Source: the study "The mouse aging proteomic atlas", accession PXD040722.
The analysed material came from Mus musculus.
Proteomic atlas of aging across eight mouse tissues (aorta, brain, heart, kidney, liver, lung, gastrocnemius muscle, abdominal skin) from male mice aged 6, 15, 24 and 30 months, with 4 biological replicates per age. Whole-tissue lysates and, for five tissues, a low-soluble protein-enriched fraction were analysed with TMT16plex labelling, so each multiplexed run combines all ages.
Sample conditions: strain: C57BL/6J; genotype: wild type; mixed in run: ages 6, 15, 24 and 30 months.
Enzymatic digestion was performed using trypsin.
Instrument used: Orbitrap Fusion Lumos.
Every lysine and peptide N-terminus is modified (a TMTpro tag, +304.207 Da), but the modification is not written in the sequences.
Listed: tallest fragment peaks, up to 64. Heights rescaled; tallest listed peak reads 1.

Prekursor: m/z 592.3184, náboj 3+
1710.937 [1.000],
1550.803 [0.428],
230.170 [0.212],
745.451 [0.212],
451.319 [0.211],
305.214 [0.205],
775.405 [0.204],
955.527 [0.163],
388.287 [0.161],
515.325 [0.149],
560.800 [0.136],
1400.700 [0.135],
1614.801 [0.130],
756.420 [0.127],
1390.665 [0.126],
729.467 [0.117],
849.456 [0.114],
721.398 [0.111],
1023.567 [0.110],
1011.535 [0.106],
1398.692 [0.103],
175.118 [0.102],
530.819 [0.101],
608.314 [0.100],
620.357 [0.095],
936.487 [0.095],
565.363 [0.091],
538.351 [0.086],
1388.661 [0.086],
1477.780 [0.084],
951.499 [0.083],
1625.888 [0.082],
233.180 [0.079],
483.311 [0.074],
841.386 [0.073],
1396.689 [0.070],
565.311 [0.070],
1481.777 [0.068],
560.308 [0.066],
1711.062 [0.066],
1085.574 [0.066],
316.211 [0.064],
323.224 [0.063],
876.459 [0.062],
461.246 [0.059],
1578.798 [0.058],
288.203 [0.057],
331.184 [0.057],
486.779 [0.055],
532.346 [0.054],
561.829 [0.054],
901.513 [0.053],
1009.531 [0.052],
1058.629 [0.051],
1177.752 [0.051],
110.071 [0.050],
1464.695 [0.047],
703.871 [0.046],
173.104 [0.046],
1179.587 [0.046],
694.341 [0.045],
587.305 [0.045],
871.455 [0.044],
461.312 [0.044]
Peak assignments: 305.214: whole tag; 451.319: y1; 461.312: b1; 515.325: b2-NH3; 532.346: b2; 538.351: y2; 756.420: y3; 871.455: y4; 955.527: b6-CH4SO; 1179.587: y7-CH4SO
Best match: RAPQM[Oxidation]DW[Dioxidation]SK (0.35) / RAP[Oxidation]QMDW[Dioxidation]SK (0.05) / other (0.60)
The site of the modification is ambiguous.